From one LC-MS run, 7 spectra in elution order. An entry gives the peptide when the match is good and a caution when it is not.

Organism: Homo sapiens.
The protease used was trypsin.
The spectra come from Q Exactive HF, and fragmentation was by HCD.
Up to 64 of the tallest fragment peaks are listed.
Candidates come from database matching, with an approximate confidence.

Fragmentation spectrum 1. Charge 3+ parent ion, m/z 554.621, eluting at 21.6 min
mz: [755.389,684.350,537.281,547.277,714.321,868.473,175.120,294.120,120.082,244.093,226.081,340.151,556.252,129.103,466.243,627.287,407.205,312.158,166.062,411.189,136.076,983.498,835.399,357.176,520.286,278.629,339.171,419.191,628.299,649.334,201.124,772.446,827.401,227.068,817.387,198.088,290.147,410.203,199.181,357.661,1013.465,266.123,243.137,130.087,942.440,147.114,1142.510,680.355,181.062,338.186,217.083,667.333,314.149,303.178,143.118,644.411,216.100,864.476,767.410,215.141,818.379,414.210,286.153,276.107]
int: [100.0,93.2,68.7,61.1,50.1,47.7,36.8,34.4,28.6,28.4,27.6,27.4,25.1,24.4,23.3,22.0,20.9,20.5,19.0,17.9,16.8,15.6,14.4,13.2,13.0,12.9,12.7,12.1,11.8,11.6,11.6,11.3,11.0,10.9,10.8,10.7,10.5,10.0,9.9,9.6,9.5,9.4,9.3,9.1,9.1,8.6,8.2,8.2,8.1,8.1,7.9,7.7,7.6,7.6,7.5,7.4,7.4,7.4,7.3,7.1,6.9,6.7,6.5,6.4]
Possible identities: none found

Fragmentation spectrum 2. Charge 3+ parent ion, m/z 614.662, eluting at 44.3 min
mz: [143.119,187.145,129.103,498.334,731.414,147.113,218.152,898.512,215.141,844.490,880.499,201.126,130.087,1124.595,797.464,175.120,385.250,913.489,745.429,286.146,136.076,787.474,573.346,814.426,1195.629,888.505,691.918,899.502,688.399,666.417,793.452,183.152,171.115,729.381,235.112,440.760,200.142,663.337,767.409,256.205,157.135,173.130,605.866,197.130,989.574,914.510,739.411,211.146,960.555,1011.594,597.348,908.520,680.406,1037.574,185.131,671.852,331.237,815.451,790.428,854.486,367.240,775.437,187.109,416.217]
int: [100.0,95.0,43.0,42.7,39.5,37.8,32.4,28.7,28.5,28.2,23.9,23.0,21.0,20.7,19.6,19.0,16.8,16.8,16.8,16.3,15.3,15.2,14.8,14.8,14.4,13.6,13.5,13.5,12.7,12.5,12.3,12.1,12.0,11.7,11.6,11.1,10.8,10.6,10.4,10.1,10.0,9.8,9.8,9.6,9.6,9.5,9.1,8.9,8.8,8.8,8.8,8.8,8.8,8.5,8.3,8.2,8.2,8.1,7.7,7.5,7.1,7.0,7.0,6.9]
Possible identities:
* TIAVDFASEDIYDK[Methyl]IK (0.65)
* TIAVDFASEDIYD[Methyl]KIK (0.20)
The fragments leave the site open.
Fragment matches (first sequence): 187.145 is a2, 129.103 is y1-H2O, 147.113 is y1, 215.141 is b2, 130.087 is y1-NH3, 1124.595 is y9, 385.250 is b4, 136.076 is imm(Y), 814.426 is y14++, 1195.629 is y10, 729.381 is y12++, 663.337 is y11-NH3++, 197.130 is b2-H2O, 908.520 is y7, 680.406 is y5, 1037.574 is y8, 671.852 is y11++, 367.240 is b4-H2O

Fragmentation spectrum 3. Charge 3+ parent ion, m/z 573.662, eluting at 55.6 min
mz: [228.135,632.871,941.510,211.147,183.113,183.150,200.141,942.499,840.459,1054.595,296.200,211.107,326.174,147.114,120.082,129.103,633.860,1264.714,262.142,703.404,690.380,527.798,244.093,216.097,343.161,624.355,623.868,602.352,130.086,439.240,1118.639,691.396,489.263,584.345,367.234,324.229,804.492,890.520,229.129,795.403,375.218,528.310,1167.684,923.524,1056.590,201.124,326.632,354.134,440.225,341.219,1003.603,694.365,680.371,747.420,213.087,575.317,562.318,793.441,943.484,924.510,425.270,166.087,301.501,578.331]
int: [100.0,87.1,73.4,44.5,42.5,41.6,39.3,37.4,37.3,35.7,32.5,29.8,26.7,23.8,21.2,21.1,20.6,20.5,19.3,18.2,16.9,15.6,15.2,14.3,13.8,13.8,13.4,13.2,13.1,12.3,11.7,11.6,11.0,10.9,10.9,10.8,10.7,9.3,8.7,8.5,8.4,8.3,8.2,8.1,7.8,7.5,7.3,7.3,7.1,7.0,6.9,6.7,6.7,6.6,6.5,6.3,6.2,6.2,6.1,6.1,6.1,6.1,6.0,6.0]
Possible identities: no peptide assigned

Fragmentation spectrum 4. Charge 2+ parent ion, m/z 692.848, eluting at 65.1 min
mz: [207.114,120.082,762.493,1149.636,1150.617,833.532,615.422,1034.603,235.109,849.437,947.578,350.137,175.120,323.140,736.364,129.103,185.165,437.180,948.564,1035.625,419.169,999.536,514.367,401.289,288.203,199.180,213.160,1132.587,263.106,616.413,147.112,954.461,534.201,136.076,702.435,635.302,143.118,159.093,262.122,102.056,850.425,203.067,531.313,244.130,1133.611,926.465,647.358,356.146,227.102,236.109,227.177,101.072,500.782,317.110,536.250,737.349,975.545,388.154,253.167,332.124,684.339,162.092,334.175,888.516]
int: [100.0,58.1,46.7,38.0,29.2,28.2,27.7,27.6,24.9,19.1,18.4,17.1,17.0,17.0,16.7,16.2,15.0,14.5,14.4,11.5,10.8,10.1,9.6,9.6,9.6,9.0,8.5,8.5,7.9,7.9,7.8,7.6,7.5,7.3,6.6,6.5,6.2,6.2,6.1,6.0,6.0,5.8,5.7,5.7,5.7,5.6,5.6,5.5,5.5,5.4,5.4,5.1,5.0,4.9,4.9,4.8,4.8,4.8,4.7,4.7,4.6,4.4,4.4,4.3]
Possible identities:
* [Formyl]-FFNVLTTNTDGK (0.35)
Fragment matches: 120.082 is imm(F), 849.437 is y8, 323.140 is b2, 129.103 is y1-H2O, 437.180 is b3, 419.169 is b3-H2O, 147.112 is y1, 635.302 is y6, 536.250 is b4, 684.339 is precursor-NH3++

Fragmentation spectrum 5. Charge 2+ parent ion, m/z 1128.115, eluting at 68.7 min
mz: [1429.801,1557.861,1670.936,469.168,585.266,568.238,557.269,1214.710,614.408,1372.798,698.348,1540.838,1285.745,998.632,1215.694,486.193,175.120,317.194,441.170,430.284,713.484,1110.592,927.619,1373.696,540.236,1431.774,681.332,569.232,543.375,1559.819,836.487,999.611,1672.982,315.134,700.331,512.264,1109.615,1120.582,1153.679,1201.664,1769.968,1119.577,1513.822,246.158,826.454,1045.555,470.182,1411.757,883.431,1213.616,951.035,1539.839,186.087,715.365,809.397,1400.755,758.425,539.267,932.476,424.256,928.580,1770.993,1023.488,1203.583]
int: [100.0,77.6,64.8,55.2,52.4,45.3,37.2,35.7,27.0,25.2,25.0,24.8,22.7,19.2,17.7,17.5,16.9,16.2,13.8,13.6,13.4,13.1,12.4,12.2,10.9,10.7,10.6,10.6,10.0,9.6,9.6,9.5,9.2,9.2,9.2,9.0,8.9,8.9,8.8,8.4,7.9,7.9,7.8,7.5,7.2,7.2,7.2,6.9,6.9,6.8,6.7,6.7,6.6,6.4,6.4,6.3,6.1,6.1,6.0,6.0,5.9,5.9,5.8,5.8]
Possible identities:
* [Carbamidomethyl]-AGEGGGVIQGSASEATLVALLAAR (0.35)
* AGE[Carbamidomethyl]GGGVIQGSASEATLVALLAAR (0.10)
The fragments leave the site open.
Fragment matches (first sequence): 1429.801 is y15, 1557.861 is y16, 1670.936 is y17, 585.266 is b7, 557.269 is a7, 1214.710 is y12, 614.408 is y6, 1372.798 is y14, 698.348 is b8, 1540.838 is y16-NH3, 1285.745 is y13, 998.632 is y10, 486.193 is b6, 175.120 is y1, 317.194 is y3, 430.284 is y4, 315.134 is b3, 1119.577 is precursor-NH3++, 246.158 is y2, 883.431 is b10, 1539.839 is y16-H2O, 186.087 is b2, 1023.488 is b12-H2O

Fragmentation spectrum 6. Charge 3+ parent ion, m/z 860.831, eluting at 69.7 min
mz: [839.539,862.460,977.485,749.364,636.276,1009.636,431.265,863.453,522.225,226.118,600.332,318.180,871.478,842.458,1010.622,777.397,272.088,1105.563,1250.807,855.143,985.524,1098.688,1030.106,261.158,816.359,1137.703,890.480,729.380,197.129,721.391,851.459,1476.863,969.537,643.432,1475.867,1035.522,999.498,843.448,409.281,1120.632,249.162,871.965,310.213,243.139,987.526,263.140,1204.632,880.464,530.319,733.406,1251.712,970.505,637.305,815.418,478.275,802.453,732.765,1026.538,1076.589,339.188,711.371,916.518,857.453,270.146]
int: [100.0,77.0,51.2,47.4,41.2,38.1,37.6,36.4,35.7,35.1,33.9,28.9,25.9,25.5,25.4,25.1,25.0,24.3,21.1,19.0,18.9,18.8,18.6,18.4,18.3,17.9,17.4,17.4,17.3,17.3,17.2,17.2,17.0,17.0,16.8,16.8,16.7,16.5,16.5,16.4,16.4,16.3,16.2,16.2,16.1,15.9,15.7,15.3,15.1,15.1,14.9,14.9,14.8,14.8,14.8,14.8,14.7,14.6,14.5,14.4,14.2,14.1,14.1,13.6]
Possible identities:
* [Formyl]-NELHNLLDKPQLQGIPVLVLGNK (0.85)
Fragment matches: 839.539 is y8, 862.460 is b15-H2O++, 977.485 is b8, 749.364 is b6, 636.276 is b5, 1009.636 is y10, 431.265 is y4, 522.225 is b4, 226.118 is PQ internal, 318.180 is y3, 871.478 is b15++, 777.397 is b13-H2O++, 272.088 is b2, 1105.563 is b9, 1250.807 is y12, 855.143 is precursor-NH3+++, 1030.106 is y19++, 261.158 is y2, 1137.703 is y11, 197.129 is PV internal, 1476.863 is y14 13C, 969.537 is b17++, 1475.867 is y14, 409.281 is PVLV internal, 310.213 is IPV internal, 732.765 is y20+++

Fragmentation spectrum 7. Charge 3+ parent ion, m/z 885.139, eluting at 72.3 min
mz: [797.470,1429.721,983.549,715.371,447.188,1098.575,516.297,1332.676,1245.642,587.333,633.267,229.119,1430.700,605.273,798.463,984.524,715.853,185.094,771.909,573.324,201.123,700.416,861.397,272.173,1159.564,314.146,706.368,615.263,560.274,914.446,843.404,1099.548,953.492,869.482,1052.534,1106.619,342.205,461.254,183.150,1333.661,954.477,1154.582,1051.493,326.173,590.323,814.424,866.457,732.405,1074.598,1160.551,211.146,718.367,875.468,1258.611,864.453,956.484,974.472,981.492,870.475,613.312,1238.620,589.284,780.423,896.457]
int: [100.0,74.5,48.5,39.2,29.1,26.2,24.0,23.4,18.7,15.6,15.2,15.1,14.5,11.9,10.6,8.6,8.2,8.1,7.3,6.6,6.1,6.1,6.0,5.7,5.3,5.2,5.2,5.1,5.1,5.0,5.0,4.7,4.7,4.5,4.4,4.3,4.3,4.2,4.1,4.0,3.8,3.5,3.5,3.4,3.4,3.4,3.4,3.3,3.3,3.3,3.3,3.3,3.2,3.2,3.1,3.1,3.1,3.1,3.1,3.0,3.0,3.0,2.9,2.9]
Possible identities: not identified